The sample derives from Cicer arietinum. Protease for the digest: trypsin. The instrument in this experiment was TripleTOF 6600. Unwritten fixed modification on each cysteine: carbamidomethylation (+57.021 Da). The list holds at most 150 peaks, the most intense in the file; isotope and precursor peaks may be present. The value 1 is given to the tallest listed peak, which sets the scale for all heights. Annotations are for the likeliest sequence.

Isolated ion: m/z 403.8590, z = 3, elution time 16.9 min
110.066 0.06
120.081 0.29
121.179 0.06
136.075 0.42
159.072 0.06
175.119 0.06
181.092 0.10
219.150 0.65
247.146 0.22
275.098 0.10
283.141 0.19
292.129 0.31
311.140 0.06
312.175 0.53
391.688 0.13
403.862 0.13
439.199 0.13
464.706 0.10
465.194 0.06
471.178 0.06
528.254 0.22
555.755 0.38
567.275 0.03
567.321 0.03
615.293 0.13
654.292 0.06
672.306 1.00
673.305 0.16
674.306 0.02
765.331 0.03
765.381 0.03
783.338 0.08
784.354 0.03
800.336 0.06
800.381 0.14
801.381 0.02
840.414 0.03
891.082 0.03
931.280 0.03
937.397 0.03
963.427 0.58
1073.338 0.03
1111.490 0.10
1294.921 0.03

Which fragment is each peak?
120.081 -> F immonium | 136.075 -> Y immonium | 175.119 -> y1+ | 219.150 -> a2+ | 247.146 -> b2+ | 292.129 -> internal YQ | 311.140 -> internal FY | 312.175 -> y2+ | 391.688 -> y7-H2O++ | 403.862 -> precursor+++ | 439.199 -> internal FYQ | 528.254 -> y4+ | 555.755 -> y9++ | 615.293 -> y5+ | 654.292 -> y6-H2O+ | 672.306 -> y6+ | 673.305 -> y6+ iso1 | 674.306 -> y6+ iso2 | 783.338 -> y7-NH3+ | 800.381 -> y7+ | 801.381 -> y7+ iso1 | 963.427 -> y8+

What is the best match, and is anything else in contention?
VFYQGSTDHR - 99%

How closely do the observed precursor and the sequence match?
The calculated m/z equals 403.8598; accordingly, the error equals -1.9 ppm.

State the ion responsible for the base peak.
It is y6+ at m/z 672.306: the last 6 residues (GSTDHR), charge 1+.